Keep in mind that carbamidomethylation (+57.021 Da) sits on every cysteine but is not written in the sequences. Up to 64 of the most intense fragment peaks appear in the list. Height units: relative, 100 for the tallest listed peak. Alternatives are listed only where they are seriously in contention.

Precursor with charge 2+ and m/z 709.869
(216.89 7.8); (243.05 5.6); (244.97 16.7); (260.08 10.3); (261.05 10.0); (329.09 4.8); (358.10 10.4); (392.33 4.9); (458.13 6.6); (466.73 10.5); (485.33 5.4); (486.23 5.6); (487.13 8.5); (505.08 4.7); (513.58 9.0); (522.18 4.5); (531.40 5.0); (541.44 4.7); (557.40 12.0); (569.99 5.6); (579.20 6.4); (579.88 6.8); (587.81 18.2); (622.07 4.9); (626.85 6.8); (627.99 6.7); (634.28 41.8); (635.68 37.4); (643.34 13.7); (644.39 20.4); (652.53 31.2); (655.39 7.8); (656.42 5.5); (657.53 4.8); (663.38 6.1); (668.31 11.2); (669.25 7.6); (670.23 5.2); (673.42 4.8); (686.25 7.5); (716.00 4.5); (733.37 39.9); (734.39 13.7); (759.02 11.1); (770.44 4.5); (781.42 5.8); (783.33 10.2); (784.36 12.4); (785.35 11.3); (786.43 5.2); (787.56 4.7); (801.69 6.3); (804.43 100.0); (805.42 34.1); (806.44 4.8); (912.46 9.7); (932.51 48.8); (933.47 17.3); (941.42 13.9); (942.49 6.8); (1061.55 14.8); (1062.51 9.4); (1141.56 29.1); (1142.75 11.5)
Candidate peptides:
* DELEKAVRSIQM - 0.99
Formula: C59H103N17O21S; Calculated mass: 1417.7235 Da; Backbone bonds with an ion: 10 of 11; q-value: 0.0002; From protein: Elongation factor 1-beta (tef5, O74173); Position in protein: 145-156; Organism: Schizosaccharomyces pombe; Order not fixed by the main ion series: S9-I10
Peak identities: 804.43 is y7, 932.51 is y8, 634.28 is y5, 733.37 is y6, 635.68 is b11^2+, 805.42 is y7 iso1, 652.53 is y11^2+, 1141.56 is b10, 587.81 is y10^2+, 933.47 is y8 iso1, 244.97 is b2, 1061.55 is y9, 941.42 is b8, 643.34 is y11-H2O^2+, 734.39 is y6 iso1, 1142.75 is b10 iso1, 668.31 is b6-H2O, 466.73 is y8^2+, 358.10 is b3, 260.08 is y2-H2O, 1062.51 is y9 iso1, 487.13 is b4, 686.25 is b6, 942.49 is b8 iso1, 531.40 is y9^2+

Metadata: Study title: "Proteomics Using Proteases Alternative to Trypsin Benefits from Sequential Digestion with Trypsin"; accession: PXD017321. The sample is from Schizosaccharomyces pombe OY26. Recorded for this sample: strain: oy26; material: whole cell lysate; extract: in-gel digest with AspN. Digested with Asp-N. Instrument: LTQ Orbitrap Elite, CID. Fragments were measured at unit resolution, so match them within 0.5 m/z.